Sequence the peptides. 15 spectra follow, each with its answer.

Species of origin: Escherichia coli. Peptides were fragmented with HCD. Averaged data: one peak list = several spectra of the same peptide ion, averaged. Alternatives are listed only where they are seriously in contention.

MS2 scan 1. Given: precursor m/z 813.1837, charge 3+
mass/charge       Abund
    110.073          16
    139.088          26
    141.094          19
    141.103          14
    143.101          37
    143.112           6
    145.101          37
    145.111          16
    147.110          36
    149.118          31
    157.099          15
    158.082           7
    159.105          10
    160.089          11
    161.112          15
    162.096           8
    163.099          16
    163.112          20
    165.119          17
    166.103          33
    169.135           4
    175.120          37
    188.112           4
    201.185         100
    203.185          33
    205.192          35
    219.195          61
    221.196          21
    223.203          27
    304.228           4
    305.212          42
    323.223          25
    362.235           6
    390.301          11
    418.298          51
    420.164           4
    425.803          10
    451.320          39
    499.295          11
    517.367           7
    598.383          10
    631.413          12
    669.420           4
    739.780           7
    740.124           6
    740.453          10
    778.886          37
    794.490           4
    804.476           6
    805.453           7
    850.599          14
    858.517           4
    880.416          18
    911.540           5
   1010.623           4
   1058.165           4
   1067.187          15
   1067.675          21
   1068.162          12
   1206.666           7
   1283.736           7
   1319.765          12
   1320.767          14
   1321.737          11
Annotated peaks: y1 = 451.320 | y2 = 598.383 | y3 = 669.420 | y5 = 911.540 | y8(2+) = 794.490 | y9(2+) = 1010.623 | b1 = 418.298 | b2 = 850.599 | b2(2+) = 425.803 | a1 = 390.301 | intact tag = 305.212
First choice: [iTRAQ8plex]-IK[iTRAQ8plex]PFK[iTRAQ8plex]NQAFK[iTRAQ8plex] - good
Protein: Alkyl hydroperoxide reductase C (ahpC, P0AE08) | Protein positions: 8-17

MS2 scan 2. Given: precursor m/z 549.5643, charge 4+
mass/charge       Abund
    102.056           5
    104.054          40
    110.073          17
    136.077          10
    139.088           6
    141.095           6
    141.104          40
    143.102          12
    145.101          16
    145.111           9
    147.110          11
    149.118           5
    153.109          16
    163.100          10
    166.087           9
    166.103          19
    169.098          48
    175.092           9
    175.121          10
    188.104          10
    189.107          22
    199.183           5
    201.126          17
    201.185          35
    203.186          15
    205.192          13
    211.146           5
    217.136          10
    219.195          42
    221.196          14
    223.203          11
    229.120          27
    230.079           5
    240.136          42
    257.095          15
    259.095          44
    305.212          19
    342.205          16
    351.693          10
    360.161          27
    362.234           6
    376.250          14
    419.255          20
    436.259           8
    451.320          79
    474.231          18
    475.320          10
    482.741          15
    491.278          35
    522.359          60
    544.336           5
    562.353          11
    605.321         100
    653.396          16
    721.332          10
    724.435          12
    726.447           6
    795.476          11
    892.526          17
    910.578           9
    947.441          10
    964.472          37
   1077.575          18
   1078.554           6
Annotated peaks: y1 = 451.320 | y2 = 522.359 | y3 = 653.396 | y4 = 724.435 | y5 = 795.476 | y6 = 892.526 | b1 = 376.250 | b2 = 491.278 | b3 = 605.321 | b6 = 964.472 | b6-NH3 = 947.441 | int PAA = 240.136 | int DLL = 342.205 | int PFD = 360.161 | imm M = 104.054 | intact tag = 305.212
First choice: [iTRAQ8plex]-ADNPFDLLLPAAMAK[iTRAQ8plex] - firm
Protein: Formate channel FocA (focA, P0AC23) | Protein positions: 3-17

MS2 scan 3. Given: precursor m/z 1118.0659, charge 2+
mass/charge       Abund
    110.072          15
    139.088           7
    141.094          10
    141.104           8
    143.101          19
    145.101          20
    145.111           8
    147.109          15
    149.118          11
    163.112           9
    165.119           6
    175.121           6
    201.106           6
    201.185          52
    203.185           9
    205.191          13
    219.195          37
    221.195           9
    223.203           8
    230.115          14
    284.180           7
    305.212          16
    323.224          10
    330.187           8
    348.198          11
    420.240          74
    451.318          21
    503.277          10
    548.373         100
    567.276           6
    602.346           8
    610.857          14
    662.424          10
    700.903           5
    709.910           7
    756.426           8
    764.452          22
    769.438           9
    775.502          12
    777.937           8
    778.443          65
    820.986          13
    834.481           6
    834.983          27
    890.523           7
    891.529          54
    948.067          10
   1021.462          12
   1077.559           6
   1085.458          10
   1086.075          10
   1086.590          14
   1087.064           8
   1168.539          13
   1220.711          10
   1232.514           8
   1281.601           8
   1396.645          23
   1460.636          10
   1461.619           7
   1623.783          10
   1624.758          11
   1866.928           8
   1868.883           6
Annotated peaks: y1 = 451.318 | y2 = 548.373 | y4 = 775.502 | y5 = 890.523 | b1 = 420.240 | b2 = 567.276 | b6 = 1085.458 | b7 = 1232.514 | b9 = 1460.636 | b2-CH4SO = 503.277 | b6-CH4SO = 1021.462 | b7-CH4SO = 1168.539 | b8-CH4SO = 1281.601 | b9-CH4SO = 1396.645 | b11-CH4SO = 1623.783 | precursor-CH4SO(2+) = 1086.075 | intact tag = 305.212 | precursor-CH4SO(2+) M+1 = 1086.590 | b9 M+1 = 1461.619
First choice: [iTRAQ8plex]-DM[Oxidation]TC[Carbamidomethyl]QEFIDLNPK[iTRAQ8plex] - firm
Protein: Acid stress chaperone HdeB (hdeB, P0AET2) | Protein positions: 36-48

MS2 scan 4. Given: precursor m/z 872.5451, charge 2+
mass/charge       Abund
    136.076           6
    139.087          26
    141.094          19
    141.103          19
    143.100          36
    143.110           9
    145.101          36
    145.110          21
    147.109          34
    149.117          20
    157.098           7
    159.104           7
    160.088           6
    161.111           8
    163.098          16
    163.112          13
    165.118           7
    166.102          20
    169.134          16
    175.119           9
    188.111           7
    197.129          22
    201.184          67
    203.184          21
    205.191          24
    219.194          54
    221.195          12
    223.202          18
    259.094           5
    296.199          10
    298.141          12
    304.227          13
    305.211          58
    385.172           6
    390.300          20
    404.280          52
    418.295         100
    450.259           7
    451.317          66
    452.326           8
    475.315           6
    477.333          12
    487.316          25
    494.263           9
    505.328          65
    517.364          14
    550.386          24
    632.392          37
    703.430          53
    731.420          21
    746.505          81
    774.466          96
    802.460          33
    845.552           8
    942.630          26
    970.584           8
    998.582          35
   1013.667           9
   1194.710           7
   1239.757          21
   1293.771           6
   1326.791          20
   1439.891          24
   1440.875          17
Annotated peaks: y1 = 451.317 | y2 = 550.386 | y4 = 746.505 | y6 = 942.630 | y7 = 1013.667 | y9 = 1239.757 | y10 = 1326.791 | b1 = 418.295 | b2 = 505.328 | b4 = 731.420 | b5 = 802.460 | b7 = 998.582 | b9 = 1194.710 | b10 = 1293.771 | b2-H2O = 487.316 | a1 = 390.300 | a2 = 477.333 | a4 = 703.430 | a5 = 774.466 | a7 = 970.584 | int VPV = 296.199 | int PEA = 298.141 | int SPEA = 385.172 | int PEAPV = 494.263 | intact tag = 305.211 | y1 M+1 = 452.326
First choice: [iTRAQ8plex]-ISPEAPVPVVK[iTRAQ8plex] - firm
Protein: Bifunctional protein HldE (hldE, P76658) | Protein positions: 32-42

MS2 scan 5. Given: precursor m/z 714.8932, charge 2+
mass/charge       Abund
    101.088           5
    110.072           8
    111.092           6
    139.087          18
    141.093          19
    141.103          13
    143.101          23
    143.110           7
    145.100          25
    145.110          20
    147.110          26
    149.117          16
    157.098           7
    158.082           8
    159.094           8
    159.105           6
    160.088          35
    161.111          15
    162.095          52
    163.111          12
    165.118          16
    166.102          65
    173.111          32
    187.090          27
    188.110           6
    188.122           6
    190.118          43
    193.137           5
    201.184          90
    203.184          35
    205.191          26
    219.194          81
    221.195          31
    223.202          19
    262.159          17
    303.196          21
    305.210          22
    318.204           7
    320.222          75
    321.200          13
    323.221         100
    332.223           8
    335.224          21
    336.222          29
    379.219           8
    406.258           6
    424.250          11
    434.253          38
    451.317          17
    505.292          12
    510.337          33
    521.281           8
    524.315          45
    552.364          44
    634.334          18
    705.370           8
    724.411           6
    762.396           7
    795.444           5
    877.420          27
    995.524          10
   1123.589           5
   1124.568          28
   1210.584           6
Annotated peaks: y1 = 451.317 | y2 = 552.364 | y4 = 724.411 | y5 = 795.444 | y7 = 995.524 | b1 = 434.253 | b2 = 505.292 | b3 = 634.334 | b4 = 705.370 | b5 = 762.396 | b6 = 877.420 | a1 = 406.258 | intact tag = 305.210
First choice: [iTRAQ8plex]-EAEAGN[Deamidated]TK[iTRAQ8plex] - good
Protein: Adenylate kinase (adk, P69441) | Protein positions: 185-192

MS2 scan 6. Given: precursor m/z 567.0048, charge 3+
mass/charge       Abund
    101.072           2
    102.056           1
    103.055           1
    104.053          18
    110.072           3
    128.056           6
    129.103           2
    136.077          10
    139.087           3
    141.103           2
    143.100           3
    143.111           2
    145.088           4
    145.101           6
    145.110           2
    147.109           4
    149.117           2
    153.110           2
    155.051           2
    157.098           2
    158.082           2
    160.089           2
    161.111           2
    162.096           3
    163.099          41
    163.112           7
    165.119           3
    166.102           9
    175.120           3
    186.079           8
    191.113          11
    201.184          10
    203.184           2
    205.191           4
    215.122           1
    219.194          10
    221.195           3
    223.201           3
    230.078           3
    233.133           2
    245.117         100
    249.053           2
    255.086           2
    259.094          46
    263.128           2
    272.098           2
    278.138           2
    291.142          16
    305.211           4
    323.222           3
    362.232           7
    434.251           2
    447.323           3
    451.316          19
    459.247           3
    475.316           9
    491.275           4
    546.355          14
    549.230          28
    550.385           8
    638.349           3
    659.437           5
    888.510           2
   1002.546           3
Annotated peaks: y1 = 451.316 | y2 = 550.385 | b1 = 362.232 | b2 = 475.316 | b3 = 546.355 | b4 = 659.437 | b6 = 888.510 | b7 = 1002.546 | a2 = 447.323 | intact tag = 305.211
First choice: [iTRAQ8plex]-GIALNDNFVK[iTRAQ8plex] - good
Protein: Glyceraldehyde-3-phosphate dehydrogenase A (gapA, P0A9B2) | Protein positions: 298-307

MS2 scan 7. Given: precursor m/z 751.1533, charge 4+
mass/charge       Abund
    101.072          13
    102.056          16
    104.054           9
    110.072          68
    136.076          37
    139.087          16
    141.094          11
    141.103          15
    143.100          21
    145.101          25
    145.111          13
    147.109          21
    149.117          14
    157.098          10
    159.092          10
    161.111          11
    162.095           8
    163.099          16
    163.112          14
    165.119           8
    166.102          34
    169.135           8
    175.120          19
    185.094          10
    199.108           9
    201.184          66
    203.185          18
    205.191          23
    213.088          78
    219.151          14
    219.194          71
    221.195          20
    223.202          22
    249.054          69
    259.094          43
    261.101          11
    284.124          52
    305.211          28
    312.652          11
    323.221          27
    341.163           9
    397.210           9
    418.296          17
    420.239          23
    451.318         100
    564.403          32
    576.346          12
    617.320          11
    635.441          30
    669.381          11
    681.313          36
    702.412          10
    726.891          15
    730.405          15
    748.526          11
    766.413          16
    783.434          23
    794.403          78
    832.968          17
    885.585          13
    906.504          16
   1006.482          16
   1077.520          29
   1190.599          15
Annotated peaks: y1 = 451.318 | y2 = 564.403 | y3 = 635.441 | y4 = 748.526 | y5 = 885.585 | y7(2+) = 576.346 | y9(2+) = 669.381 | y10(2+) = 726.891 | y11(2+) = 783.434 | y12(2+) = 832.968 | y13(2+) = 906.504 | b1 = 420.239 | b4 = 681.313 | b5 = 794.403 | b7 = 1006.482 | b8 = 1077.520 | b9 = 1190.599 | b4-CH4SO = 617.320 | b5-CH4SO = 730.405 | a5 = 766.413 | int PDA = 284.124 | int LPDA = 397.210 | imm E = 102.056 | imm M = 104.054 | imm H = 110.072 | intact tag = 305.211
First choice: [iTRAQ8plex]-DM[Oxidation]GGLPDALFVIDADHEHIAIK[iTRAQ8plex] - firm
Protein: Small ribosomal subunit protein uS2 (rpsB, P0A7V0) | Protein positions: 153-174

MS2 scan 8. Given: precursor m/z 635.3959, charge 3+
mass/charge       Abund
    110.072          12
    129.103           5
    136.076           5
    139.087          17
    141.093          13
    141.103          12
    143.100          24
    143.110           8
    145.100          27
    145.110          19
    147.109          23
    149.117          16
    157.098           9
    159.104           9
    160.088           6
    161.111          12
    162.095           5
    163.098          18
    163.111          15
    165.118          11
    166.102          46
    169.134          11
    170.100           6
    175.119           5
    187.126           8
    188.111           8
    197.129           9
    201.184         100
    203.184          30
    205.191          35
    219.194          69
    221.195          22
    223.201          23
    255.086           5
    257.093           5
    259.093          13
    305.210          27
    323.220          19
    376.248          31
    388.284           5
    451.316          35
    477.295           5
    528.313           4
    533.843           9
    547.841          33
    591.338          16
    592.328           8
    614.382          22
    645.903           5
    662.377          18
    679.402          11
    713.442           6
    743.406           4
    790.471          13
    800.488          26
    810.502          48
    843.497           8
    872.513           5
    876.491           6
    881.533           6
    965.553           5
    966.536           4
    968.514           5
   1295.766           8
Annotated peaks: y1 = 451.316 | y2 = 614.382 | y3 = 713.442 | y4 = 810.502 | b1 = 376.248 | b2 = 477.295 | b3 = 591.338 | b4 = 662.377 | b5(2+) = 547.841 | b7(2+) = 645.903 | imm Y = 136.076 | intact tag = 305.210
First choice: [iTRAQ8plex]-ATNAK[iTRAQ8plex]PVYK[iTRAQ8plex] - firm
Protein: Uridylate kinase (pyrH, P0A7E9) | Protein positions: 2-10

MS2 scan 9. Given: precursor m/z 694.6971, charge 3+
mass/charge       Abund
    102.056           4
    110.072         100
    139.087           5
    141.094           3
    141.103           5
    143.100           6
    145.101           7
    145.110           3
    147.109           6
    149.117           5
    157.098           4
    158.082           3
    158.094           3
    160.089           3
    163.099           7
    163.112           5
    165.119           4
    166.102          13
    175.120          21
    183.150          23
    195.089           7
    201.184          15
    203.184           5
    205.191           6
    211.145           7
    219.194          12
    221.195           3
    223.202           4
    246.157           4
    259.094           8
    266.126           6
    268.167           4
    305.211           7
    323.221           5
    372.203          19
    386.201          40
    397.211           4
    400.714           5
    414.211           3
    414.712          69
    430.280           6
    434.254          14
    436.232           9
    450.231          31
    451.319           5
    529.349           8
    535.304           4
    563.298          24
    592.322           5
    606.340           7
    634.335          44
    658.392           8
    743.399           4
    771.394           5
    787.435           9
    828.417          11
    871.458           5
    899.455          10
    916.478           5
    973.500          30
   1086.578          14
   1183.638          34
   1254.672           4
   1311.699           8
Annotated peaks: y1 = 175.120 | y2 = 246.157 | y4 = 430.280 | y5 = 529.349 | y6 = 658.392 | y7 = 787.435 | y8 = 916.478 | y9 = 973.500 | y10 = 1086.578 | y11 = 1183.638 | y11(2+) = 592.322 | y12 = 1254.672 | y13 = 1311.699 | b1 = 434.254 | b2 = 563.298 | b3 = 634.335 | b4 = 771.394 | b4(2+) = 386.201 | b5 = 828.417 | b5(2+) = 414.712 | b6 = 899.455 | b6(2+) = 450.231 | y1-NH3 = 158.094 | a2 = 535.304 | a3 = 606.340 | a4 = 743.399 | a6 = 871.458 | int PL-CO = 183.150 | int HG = 195.089 | int PL = 211.145 | int EE = 259.094 | int AHG = 266.126 | int PLG = 268.167 | int PLGE = 397.211 | imm E = 102.056 | imm H = 110.072 | intact tag = 305.211
First choice: [iTRAQ8plex]-EEAHGAPLGEEEVALAR - firm
Protein: Transketolase 2 (tktB, P33570) | Protein positions: 257-273

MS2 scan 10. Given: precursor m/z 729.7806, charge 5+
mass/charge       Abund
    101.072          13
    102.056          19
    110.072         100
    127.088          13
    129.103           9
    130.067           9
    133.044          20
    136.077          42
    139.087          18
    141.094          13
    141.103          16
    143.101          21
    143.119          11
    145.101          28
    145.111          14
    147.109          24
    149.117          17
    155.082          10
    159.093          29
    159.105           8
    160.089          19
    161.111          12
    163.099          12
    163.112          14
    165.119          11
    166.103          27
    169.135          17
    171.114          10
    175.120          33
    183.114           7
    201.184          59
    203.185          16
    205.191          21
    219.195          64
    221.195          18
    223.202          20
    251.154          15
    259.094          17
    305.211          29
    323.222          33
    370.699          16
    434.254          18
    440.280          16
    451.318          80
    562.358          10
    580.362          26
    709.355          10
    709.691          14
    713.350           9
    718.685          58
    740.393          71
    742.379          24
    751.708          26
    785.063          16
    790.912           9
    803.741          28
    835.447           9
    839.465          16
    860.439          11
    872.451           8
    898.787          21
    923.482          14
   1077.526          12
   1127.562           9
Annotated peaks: y1 = 451.318 | y2 = 580.362 | y3 = 740.393 | y3(2+) = 370.699 | y4 = 839.465 | b1 = 434.254 | b5 = 923.482 | b11(2+) = 790.912 | b12(2+) = 872.451 | b16(2+) = 1077.526 | b16(3+) = 718.685 | b17(3+) = 751.708 | b19(3+) = 803.741 | b21(3+) = 860.439 | y2-H2O = 562.358 | imm Q = 101.072 | imm E = 102.056 | imm H = 110.072 | imm C(cam) = 133.044 | imm Y = 136.077 | intact tag = 305.211
First choice: [iTRAQ8plex]-EVFQDLNHHGVYHSGEVVGLGNLVC[Carbamidomethyl]EK[iTRAQ8plex] - good
Protein: Uncharacterized protein YbeL (ybeL, P0AAT9) | Protein positions: 103-129

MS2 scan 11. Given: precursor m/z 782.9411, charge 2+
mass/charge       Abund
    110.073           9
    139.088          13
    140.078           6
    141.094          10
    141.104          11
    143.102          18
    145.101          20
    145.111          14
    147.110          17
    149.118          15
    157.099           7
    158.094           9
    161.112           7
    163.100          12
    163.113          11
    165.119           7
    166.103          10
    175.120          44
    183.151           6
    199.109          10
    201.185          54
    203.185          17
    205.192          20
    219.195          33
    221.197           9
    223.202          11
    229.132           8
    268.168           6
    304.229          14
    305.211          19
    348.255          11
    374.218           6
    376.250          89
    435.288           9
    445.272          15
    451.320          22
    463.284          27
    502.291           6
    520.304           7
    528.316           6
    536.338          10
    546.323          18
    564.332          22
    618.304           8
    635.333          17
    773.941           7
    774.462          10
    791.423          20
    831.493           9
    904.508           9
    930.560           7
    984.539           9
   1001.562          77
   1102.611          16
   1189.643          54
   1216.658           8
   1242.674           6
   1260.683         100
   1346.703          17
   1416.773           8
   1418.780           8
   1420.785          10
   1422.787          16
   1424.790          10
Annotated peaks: y1 = 175.120 | y4 = 374.218 | y7 = 635.333 | y9 = 791.423 | y10 = 904.508 | y11 = 1001.562 | y12 = 1102.611 | y13 = 1189.643 | b1 = 376.250 | b2 = 463.284 | b3 = 564.332 | b6 = 831.493 | b7 = 930.560 | y1-NH3 = 158.094 | y2-NH3 = 229.132 | y7-NH3 = 618.304 | y11-NH3 = 984.539 | b2-H2O = 445.272 | b3-H2O = 546.323 | a1 = 348.255 | a2 = 435.288 | a3 = 536.338 | precursor-H2O(2+) = 773.941 | int GV = 157.099 | int TP = 199.109 | int PLG = 268.168 | intact tag = 305.211
First choice: [iTRAQ8plex]-ASTPLGVGGFGAAR - firm
Protein: 3-oxoacyl-[acyl-carrier-protein] synthase 2 (fabF, P0AAI5) | Protein positions: 194-207

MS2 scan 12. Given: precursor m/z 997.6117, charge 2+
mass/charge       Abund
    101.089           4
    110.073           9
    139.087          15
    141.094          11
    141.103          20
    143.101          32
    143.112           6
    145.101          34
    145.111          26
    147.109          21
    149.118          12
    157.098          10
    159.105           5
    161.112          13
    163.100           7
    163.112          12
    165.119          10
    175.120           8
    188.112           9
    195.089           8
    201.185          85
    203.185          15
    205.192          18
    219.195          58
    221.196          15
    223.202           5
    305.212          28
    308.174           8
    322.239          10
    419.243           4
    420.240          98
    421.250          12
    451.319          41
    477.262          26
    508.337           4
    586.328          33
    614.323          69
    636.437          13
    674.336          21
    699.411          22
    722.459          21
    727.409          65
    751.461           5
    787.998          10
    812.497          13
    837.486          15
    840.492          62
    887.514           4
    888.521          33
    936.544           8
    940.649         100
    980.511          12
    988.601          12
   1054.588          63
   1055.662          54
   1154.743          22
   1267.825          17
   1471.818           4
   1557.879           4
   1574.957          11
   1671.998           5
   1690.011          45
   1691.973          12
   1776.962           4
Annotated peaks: y1 = 451.319 | y3 = 940.649 | y4 = 1055.662 | y5 = 1154.743 | y6 = 1267.825 | y9(2+) = 787.998 | b1 = 420.240 | b2 = 477.262 | b3 = 614.323 | b4 = 727.409 | b5 = 840.492 | b7 = 1054.588 | a3 = 586.328 | a4 = 699.411 | a5 = 812.497 | precursor-H2O(2+) = 988.601 | int GH = 195.089 | int GHL = 308.174 | imm H = 110.073 | intact tag = 305.212 | b1 M+1 = 421.250
First choice: [iTRAQ8plex]-DGHLIVN[Deamidated]GK[iTRAQ8plex]K[iTRAQ8plex] - firm
Protein: Glyceraldehyde-3-phosphate dehydrogenase A (gapA, P0A9B2) | Protein positions: 62-71

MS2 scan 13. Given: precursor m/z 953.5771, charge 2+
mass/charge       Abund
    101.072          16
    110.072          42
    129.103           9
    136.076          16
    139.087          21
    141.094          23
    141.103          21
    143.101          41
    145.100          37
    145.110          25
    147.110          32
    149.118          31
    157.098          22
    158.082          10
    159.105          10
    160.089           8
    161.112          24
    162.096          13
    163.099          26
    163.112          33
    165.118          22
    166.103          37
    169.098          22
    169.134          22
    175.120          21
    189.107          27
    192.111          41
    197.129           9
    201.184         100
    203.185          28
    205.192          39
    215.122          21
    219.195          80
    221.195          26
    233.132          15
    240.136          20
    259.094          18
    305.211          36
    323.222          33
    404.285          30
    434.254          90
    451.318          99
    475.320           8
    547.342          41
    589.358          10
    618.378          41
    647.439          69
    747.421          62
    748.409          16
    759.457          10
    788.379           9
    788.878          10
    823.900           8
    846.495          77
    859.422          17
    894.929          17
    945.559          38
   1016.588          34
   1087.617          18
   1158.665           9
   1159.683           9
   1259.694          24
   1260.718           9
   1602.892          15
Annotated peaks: y1 = 451.318 | y3 = 647.439 | b1 = 434.254 | b2 = 547.342 | b3 = 618.378 | b4 = 747.421 | b5 = 846.495 | b6 = 945.559 | b7 = 1016.588 | b8 = 1087.617 | b9 = 1158.665 | b10 = 1259.694 | intact tag = 305.211 | b9 M+1 = 1159.683 | b10 M+1 = 1260.718
First choice: [iTRAQ8plex]-ELAEVVAAATPVK[iTRAQ8plex] - firm
Protein: Ribosomal RNA small subunit methyltransferase H (rsmH, P60390) | Protein positions: 182-194

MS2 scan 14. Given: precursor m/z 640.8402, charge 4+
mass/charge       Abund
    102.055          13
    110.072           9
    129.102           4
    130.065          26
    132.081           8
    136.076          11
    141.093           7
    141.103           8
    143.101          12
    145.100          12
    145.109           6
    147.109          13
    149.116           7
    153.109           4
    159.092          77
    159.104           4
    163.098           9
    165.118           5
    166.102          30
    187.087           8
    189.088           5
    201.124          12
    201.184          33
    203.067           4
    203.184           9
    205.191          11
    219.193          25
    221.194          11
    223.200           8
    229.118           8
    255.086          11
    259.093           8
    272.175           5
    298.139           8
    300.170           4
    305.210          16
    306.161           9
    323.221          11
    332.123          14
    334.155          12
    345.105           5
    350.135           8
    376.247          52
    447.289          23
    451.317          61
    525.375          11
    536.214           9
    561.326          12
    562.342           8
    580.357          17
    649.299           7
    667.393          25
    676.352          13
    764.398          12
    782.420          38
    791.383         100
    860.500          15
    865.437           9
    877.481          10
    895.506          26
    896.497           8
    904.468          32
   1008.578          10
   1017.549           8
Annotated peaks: y1 = 451.317 | y2 = 580.357 | y3 = 667.393 | y4 = 782.420 | y5 = 895.506 | y6 = 1008.578 | b1 = 376.247 | b2 = 447.289 | b3 = 561.326 | b4 = 676.352 | b5 = 791.383 | b6 = 904.468 | b7 = 1017.549 | y2-H2O = 562.342 | y4-H2O = 764.398 | y5-H2O = 877.481 | int DL-CO = 201.124 | int N[Deamidated]S = 203.067 | int DL = 229.118 | int WL-CO = 272.175 | int WL = 300.170 | int FW-CO = 306.161 | int N[Deamidated]SF-H2O = 332.123 | int FW = 334.155 | int NDD = 345.105 | int N[Deamidated]SF = 350.135 | int N[Deamidated]SFW = 536.214 | imm E = 102.055 | imm W = 159.092 | intact tag = 305.210 | y5 M+1 = 896.497
First choice: [iTRAQ8plex]-AANDDLLN[Deamidated]SFWLLDSEK[iTRAQ8plex] - firm
Protein: Autonomous glycyl radical cofactor (grcA, P68066) | Protein positions: 10-26

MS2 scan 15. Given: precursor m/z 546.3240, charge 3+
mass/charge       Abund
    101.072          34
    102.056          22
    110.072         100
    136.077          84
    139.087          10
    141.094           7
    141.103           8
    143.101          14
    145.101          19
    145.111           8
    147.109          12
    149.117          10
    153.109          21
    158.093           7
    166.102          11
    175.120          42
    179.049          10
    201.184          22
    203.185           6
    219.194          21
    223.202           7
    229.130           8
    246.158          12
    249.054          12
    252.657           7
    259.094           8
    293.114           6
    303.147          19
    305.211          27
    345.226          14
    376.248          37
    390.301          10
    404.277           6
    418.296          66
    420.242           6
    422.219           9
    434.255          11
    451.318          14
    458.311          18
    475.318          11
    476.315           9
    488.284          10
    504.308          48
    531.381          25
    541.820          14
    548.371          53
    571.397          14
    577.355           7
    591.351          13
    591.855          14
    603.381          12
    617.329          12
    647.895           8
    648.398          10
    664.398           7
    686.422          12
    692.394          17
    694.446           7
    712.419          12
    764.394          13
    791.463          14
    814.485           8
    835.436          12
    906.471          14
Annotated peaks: y1 = 175.120 | y2 = 246.158 | y3 = 345.226 | y4 = 458.311 | y5 = 571.397 | y6 = 686.422 | y7 = 814.485 | b1 = 418.296 | b2 = 531.381 | b3 = 694.446 | y1-NH3 = 158.093 | y2-NH3 = 229.130 | a1 = 390.301 | imm Q = 101.072 | imm E = 102.056 | imm Y = 136.077 | intact tag = 305.211
First choice: [iTRAQ8plex]-IIYEQDLIVAR - firm
Protein: ATP-binding protein Uup (uup, P43672) | Protein positions: 60-70